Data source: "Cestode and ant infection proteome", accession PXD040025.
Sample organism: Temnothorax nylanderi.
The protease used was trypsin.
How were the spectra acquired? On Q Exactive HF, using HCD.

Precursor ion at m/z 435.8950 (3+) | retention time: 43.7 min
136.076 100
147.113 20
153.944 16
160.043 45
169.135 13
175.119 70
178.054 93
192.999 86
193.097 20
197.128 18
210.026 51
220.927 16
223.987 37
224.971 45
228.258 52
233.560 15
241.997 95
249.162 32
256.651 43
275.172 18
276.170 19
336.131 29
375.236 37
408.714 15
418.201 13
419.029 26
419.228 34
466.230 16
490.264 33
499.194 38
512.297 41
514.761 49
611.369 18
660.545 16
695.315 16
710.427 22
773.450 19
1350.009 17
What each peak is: Imm-Y 136.076; y1 175.119; y4 2+ 256.651; y2 276.170; b3 336.131; y3 375.236; b8 2+ 466.230; b4 499.194; y4 512.297; y5 611.369; b6 695.315; y6 710.427
Leading candidate: (pyro)-QSHYPVVHVTR - 0.99
Formula: C59H88N18O16
Calculated mass: 1304.6626 Da
Precursor error: +0.5 ppm
Intensity explained: 34%
Bond coverage: 8 of 10
Protein match: Aminopeptidase N-like (LOC112465755, A0A6J1R8V3)